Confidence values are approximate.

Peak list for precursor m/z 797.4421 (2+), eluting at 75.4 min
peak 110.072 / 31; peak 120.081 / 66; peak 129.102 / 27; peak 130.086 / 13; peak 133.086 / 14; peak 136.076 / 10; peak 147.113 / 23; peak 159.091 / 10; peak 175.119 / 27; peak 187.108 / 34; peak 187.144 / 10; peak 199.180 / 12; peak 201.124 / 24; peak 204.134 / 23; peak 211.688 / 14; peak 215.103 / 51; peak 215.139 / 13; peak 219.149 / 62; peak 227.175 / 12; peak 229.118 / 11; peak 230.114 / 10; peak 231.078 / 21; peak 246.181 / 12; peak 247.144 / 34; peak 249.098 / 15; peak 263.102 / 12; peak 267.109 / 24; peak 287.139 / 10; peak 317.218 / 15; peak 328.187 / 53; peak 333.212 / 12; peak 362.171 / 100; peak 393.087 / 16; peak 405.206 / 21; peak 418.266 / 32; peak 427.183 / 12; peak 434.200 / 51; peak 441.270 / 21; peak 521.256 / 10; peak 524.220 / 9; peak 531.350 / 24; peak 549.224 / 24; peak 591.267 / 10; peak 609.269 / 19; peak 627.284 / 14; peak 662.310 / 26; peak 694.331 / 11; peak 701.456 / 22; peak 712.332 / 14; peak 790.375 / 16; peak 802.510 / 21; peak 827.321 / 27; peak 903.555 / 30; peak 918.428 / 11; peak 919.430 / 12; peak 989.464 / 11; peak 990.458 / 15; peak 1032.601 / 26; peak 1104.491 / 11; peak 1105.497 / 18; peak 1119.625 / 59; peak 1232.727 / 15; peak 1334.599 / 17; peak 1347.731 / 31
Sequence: VFN[Deamidated]LSETTGILTLGK (near certain)
Mods: deamidation on N3
Theoretical neutral mass: 1592.8661 Da
Backbone bonds with an ion: 12 of 14
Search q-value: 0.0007
Observed mass: 1592.870 Da
Peak identities:
  147.113 y1
  204.134 y2
  317.218 y3
  418.266 y4
  531.350 y5
  701.456 y7
  802.510 y8
  903.555 y9
  1032.601 y10
  1119.625 y11
  1347.731 y13
  247.144 b2
  362.171 b3
  129.102 y1-H2O
  130.086 y1-NH3
  187.108 y2-NH3
  219.149 a2
  187.144 internal LT-CO
  199.180 internal IL-CO
  201.124 internal LS
  215.139 internal LT
  227.175 internal IL
  229.118 internal N[Deamidated]L
  263.102 internal FN[Deamidated]
  120.081 Imm-F

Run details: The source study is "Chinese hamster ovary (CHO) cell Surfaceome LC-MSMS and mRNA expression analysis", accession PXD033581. The sample under study is from Cricetulus griseus. Experimental condition: strain: CHO cells; material: cells; extract: cell surface capture N-glycopeptides (biotin hydrazide, streptavidin, PNGaseF release). Proteins were digested with trypsin. Instrument = Q Exactive HF-X.